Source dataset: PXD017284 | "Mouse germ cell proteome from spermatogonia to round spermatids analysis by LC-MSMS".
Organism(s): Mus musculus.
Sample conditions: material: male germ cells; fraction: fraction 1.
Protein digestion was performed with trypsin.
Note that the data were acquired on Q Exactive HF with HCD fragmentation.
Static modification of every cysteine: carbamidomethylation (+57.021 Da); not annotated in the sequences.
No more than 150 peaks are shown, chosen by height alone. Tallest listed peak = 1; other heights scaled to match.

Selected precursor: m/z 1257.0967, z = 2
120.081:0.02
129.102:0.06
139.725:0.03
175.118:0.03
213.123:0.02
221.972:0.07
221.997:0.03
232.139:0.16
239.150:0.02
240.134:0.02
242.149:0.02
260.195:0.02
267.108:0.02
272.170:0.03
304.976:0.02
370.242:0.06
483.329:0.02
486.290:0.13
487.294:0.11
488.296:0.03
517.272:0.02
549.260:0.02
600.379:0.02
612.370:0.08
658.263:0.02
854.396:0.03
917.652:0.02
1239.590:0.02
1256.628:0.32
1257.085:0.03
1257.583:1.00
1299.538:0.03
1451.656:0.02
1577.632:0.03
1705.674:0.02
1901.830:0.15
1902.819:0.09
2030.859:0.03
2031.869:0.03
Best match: KQLIEPVQYDEQGMAFSTSEGR, 90%
Modifications: none
Calculated mass: 2512.1904 Da
Matched intensity: 30%
Organism: Mus musculus
Interpreted peaks:
120.081 → Imm-F
175.118 → y1
232.139 → y2
239.150 → b2-H2O
240.134 → b2-NH3
242.149 → int QL
370.242 → b3
483.329 → b4
549.260 → y5
612.370 → b5
854.396 → y8
1299.538 → y12
1577.632 → y14
1705.674 → y15
1901.830 → y17
1902.819 → y17 isotope
2030.859 → y18
2031.869 → y18 isotope